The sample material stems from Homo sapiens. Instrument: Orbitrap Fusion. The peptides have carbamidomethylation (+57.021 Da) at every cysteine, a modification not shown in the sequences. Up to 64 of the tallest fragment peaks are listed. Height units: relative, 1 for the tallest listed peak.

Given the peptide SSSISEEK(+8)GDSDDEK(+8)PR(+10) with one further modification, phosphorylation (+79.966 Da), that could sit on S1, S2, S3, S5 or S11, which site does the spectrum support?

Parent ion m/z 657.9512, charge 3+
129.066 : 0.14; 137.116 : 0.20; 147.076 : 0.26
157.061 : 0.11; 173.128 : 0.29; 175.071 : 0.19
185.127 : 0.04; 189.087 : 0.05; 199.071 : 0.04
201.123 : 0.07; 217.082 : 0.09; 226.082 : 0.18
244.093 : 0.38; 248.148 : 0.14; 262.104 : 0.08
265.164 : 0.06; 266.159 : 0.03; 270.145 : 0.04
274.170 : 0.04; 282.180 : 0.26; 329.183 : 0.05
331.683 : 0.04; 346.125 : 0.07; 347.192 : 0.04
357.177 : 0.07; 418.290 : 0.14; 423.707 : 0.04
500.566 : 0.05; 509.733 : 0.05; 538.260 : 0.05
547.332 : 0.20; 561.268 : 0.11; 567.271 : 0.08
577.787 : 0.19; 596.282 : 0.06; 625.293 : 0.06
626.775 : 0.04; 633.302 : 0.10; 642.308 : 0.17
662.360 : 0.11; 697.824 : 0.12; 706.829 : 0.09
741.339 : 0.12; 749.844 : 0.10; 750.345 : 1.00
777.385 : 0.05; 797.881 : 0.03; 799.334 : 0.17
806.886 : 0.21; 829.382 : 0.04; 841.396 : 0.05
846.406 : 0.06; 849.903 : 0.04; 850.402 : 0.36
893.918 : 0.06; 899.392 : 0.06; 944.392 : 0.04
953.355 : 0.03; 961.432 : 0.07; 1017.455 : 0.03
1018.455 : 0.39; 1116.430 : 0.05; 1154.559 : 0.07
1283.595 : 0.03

S11 is the site: SSSISEEK(+8)GDS(ph)DDEK(+8)PR(+10). Modification at S11 explains y(10)++ at 626.775, y(7) at 944.392 and y(9) at 1116.430; modification at S5 does not. For b(3) at 262.104, y(13)++ at 799.334 and y(9) at 1116.430, S11 gives a match and placement on S3 gives none. A modification at S11 accounts for b(2) at 175.071, b(3) at 262.104 and y(13)++ at 799.334, whereas one at S2 does not.

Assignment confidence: confident
What each peak is: a(2) = 147.076, b(2)-H2O = 157.061, int. SI-CO = 173.128, b(2) = 175.071, y(1) = 185.127, int. SE-CO = 189.087, int. SE-H2O = 199.071, int. SI = 201.123, int. SE = 217.082, b(3)-H2O = 244.093, int. EK(+8)-H2O = 248.148, b(3) = 262.104, y(4)-H2O++ = 265.164, int. EK(+8) = 266.159, y(4)++ = 274.170, y(2) = 282.180, y(5)++ = 331.683, int. SEE = 346.125, b(4)-H2O = 357.177, y(3) = 418.290, y(7)-H3PO4++ = 423.707, y(9)-H3PO4++ = 509.733, y(4) = 547.332, y(10)-H3PO4++ = 577.787, precursor-H3PO4+++ = 625.293, y(10)++ = 626.775, y(11)-H3PO4++ = 642.308, y(5) = 662.360, y(12)-H3PO4++ = 706.829, y(13)-H3PO4++ = 750.345, y(6) = 777.385, y(13)++ = 799.334, y(14)-H3PO4++ = 806.886, y(7)-H3PO4 = 846.406, y(15)-H3PO4++ = 850.402, y(16)-H3PO4++ = 893.918, y(15)++ = 899.392, y(7) = 944.392, y(8)-H3PO4 = 961.432, y(9)-H3PO4 = 1018.455, y(9) = 1116.430, y(10)-H3PO4 = 1154.559